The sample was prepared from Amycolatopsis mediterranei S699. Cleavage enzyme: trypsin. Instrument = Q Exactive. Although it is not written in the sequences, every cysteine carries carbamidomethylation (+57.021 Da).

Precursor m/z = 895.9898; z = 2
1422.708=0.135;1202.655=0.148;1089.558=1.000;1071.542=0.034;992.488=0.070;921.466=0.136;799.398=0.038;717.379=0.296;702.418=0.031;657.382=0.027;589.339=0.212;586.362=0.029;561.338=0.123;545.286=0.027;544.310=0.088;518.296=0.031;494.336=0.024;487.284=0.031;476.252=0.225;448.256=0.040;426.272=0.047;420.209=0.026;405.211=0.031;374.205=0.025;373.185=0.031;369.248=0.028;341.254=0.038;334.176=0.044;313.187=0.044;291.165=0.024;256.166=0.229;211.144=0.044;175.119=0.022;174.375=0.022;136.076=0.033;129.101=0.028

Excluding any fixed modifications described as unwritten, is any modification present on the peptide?
No, none to report.

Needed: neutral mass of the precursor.
First m/z − 1.00728, then × 2: 1789.965 Da.

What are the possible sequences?
#1 AALIGYLPAGFPTVEGSK	almost certain, 99%

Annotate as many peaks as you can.
y(11) at 1089.558, y(7) at 717.379, b(3) at 256.166, b(6) at 589.339, y(12) at 1202.655, y(9) at 921.466, y(14) at 1422.708, a(6) at 561.338, y(10) at 992.488, b(5) at 426.272, int(IGY) at 334.176, int(LP) at 211.144, a(4) at 341.254, y(11)-H2O at 1071.542, imm. Y at 136.076, b(7) at 702.418, int(PAGF) at 373.185, b(4) at 369.248, y(1)-H2O at 129.101, y(11)^2 at 545.286, y(4) at 420.209, int(YLP) at 374.205, y(3) at 291.165